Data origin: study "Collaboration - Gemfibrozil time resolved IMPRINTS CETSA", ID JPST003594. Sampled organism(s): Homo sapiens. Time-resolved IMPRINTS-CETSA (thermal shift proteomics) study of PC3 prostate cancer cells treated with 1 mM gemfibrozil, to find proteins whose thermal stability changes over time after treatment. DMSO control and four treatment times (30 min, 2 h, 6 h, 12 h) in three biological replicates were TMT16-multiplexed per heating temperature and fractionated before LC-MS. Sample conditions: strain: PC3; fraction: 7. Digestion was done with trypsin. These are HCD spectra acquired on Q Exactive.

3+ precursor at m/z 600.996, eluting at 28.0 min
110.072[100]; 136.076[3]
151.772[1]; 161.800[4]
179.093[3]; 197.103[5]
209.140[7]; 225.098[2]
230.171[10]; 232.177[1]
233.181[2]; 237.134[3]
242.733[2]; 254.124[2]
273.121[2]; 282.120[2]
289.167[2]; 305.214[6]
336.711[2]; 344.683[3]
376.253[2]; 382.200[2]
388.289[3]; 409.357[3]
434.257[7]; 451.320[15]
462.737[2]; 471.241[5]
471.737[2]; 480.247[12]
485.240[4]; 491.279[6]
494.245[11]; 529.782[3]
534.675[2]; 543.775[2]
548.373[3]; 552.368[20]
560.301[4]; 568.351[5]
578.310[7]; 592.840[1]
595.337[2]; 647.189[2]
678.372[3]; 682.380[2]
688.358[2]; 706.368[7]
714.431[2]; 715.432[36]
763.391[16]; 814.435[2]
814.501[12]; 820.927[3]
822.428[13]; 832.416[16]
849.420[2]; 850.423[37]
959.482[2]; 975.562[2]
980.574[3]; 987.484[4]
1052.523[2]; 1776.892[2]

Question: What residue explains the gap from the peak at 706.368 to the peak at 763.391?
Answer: A difference of 57.023 is observed; it matches glycine (G), residue mass 57.021.

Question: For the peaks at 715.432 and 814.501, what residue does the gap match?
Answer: A residue mass of 99.068, that of valine (V), matches the observed gap of 99.069.

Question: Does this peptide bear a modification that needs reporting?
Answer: Modified: yes (a TMTpro tag on the N-terminus and a TMTpro tag on K11).

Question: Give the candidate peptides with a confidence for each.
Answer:
1. (+304.21)-EGSQGSHVYTK(+304.21) 99%

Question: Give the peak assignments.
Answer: 110.072 (imm(H)), 136.076 (imm(Y)), 197.103 (int(SH-CO)), 209.140 (int(HV-CO)), 225.098 (int(SH)), 237.134 (int(HV)), 273.121 (int(GSQ)), 282.120 (int(GSH)), 305.214 (cleaved tag), 434.257 (b(1)), 451.320 (y(1)), 485.240 (b(7)-H2O(2+)), 491.279 (b(2)), 494.245 (b(7)(2+)), 543.775 (b(8)(2+)), 552.368 (y(2)), 560.301 (b(3)-H2O), 578.310 (b(3)), 678.372 (a(4)), 688.358 (b(4)-H2O), 706.368 (b(4)), 715.432 (y(3)), 763.391 (b(5)), 814.501 (y(4)), 822.428 (a(6)), 832.416 (b(6)-H2O), 850.423 (b(6)), 959.482 (a(7)), 987.484 (b(7))